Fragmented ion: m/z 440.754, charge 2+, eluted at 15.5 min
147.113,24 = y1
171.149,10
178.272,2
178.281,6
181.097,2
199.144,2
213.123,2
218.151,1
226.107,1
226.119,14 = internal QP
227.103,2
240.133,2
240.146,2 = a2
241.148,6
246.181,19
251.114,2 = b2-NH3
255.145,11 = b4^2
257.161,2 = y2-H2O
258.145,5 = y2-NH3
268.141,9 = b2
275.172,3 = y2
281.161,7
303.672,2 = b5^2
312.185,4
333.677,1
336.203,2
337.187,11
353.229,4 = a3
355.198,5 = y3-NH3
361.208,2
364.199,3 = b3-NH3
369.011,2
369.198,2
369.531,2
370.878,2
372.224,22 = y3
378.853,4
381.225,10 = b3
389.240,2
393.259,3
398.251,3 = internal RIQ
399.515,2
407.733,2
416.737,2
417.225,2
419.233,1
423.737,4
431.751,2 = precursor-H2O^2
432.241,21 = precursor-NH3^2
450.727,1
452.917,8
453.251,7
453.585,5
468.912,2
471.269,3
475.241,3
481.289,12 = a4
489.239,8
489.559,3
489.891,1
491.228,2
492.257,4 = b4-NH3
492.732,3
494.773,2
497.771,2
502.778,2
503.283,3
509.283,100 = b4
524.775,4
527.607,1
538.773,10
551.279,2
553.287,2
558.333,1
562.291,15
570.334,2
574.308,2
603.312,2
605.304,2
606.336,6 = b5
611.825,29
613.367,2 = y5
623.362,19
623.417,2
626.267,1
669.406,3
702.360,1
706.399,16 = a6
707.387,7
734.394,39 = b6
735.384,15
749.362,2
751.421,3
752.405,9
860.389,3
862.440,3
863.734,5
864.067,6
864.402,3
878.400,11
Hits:
1. [Gln->pyro-Glu]-QRIQPQK [secure]
Formula: C38H65N13O11 | Matched intensity: 50% | Protein: Breast cancer type 1 susceptibility protein (BRCA1, P38398) | Organism: Homo sapiens | Stretches of unproven order: Q1-R2

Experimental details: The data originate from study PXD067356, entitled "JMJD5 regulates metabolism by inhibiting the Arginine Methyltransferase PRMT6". The study's record names Homo sapiens and Mus musculus. Conditions of this sample: genotype: JMJD5 wild type. The sample was digested using trypsin. Precursors were fragmented using HCD; instrument: Orbitrap Fusion Lumos.